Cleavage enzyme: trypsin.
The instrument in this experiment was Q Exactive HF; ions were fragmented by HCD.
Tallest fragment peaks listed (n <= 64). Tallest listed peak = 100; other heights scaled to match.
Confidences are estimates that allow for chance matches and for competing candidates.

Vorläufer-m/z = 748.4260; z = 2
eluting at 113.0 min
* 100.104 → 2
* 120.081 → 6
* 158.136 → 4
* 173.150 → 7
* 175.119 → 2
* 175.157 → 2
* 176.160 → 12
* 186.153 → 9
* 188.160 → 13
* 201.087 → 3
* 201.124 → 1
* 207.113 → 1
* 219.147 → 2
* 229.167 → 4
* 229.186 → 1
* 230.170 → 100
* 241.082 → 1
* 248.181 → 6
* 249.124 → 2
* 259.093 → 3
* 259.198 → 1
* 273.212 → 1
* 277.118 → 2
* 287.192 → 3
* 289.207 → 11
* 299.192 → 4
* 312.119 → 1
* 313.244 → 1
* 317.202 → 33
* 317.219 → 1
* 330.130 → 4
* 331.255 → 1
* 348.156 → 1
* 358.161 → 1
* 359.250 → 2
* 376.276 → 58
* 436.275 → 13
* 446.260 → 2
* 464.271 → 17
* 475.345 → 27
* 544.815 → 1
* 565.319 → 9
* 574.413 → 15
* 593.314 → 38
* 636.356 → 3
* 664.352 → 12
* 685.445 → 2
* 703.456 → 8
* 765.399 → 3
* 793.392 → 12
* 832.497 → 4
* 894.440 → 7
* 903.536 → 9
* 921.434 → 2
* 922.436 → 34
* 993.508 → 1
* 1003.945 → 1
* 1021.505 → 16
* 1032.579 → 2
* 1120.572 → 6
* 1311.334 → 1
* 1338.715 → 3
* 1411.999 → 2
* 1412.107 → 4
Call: (+229.16)-SFEAEEVVK(+229.16)
Posterior probability: 99%
PTMs: a TMT 6/10/11-plex tag on the N-terminus and a TMT 6/10/11-plex tag on K9 | Formula: C62[13C]8H112N12[15N]2O21 | Precursor mass error: +2.6 ppm | Matched intensity: 83% | Bond coverage: 8 of 8 | Neutral mass: 1494.837 Da | Residues whose order the peaks leave open: none
Explained peaks: y1 at 376.276, y2 at 475.345, y3 at 574.413, y4 at 703.456, y5 at 832.497, y6 at 903.536, y7 at 1032.579, b1 at 317.202, b2 at 464.271, b3 at 593.314, b4 at 664.352, b5 at 793.392, b6 at 922.436, b7 at 1021.505, b8 at 1120.572, y1-17 at 359.250, y4-18 at 685.445, b2-18 at 446.260, a1 at 289.207, a2 at 436.275, a3 at 565.319, a4 at 636.356, a5 at 765.399, a6 at 894.440, a7 at 993.508, int. EA at 201.087, int. EE-18 at 241.082, int. FE-28 at 249.124, int. EE at 259.093, int. FE at 277.118, int. EAE-18 at 312.119, int. EAE at 330.130, int. FEA at 348.156, int. EEV at 358.161, immonium F at 120.081, cleaved tag at 230.170